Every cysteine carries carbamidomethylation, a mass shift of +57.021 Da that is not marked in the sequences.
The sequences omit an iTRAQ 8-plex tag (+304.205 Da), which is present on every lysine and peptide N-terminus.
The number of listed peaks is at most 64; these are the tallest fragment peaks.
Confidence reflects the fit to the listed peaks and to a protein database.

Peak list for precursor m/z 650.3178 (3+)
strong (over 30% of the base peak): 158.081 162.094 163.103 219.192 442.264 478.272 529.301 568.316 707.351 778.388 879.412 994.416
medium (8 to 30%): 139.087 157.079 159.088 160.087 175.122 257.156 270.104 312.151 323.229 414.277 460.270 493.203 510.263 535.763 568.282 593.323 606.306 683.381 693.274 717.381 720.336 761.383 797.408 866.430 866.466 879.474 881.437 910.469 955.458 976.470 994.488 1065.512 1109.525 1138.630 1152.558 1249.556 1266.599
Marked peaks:
* 175.122 = y1 +R
* 478.272 = y4 +GFV
* 707.351 = y6 +ND
* 778.388 = y7 +A
* 1065.512 = y10 +ADT
* 442.264 = b1 +H
* 529.301 = b2 +S
* 683.381 = b4 +GP
* 797.408 = b5 +N
* 535.763 = b8²⁺ +SAD
* 257.156 = y2-NH3
* 460.270 = y4-H2O
* 1249.556 = y12-NH3
* 568.316 = b3-H2O
* 866.430 = b6-H2O
* 879.412 = b15-NH3²⁺
* 414.277 = a1
Candidate: HSGPNSADTANDGFVR [99%]
Formula: C74[13C]7H125N26[15N]O29
Error: -1.3 ppm
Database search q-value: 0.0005
Stretches of unproven order: G3-P4, A7-D8, N11-D12, G13-V15

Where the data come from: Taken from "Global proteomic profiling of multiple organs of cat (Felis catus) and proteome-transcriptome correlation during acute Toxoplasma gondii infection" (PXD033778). Sample organism: Felis catus. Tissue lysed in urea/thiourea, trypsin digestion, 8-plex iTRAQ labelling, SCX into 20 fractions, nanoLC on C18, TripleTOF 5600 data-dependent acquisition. Conditions of this sample: time: 7 days post-infection. Proteolysis was carried out with trypsin. Instrument used: TripleTOF 5600.